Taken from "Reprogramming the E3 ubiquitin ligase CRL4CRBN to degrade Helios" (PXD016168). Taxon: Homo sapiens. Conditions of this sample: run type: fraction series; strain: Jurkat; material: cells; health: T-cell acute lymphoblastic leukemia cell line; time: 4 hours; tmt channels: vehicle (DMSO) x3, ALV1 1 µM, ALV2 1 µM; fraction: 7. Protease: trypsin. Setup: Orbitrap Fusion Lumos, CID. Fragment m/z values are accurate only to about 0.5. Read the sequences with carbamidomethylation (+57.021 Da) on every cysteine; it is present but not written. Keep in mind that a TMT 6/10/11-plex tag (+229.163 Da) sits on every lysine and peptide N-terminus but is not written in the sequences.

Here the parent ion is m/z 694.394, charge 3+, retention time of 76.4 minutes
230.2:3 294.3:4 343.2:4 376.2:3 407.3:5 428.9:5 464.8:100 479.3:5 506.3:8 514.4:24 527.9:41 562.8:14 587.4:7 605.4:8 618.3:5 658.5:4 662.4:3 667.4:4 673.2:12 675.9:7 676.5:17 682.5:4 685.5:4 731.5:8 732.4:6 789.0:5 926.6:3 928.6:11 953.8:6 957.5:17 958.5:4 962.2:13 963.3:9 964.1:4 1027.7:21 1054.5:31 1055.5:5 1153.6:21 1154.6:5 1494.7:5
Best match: KPEDVPPEILSNER
Confidence in the match: very high, 99%
Competing matches: n/a
Mods: only the fixed ones
Calculated mass: 2080.1570 Da
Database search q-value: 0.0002
Species: Homo sapiens
Precursor neutral mass: 2080.160 Da
Residues whose order the peaks leave open: P7-E8, S11-R14
Peak annotations: b1^2 = 294.3, b2^2 = 343.2, b3^2 = 407.3, b4^2 = 464.8, y8^2 = 479.3, b5^2 = 514.4, y9^2 = 527.9, b6^2 = 562.8, b1 = 587.4, y5 = 618.3, b8^2 = 675.9, y6 = 731.5, b10^2 = 789.0, b4 = 928.6, y8 = 957.5, y8 isotope = 958.5, b5 = 1027.7, y9 = 1054.5, y9 isotope = 1055.5, y10 = 1153.6, y10 isotope = 1154.6, y13 = 1494.7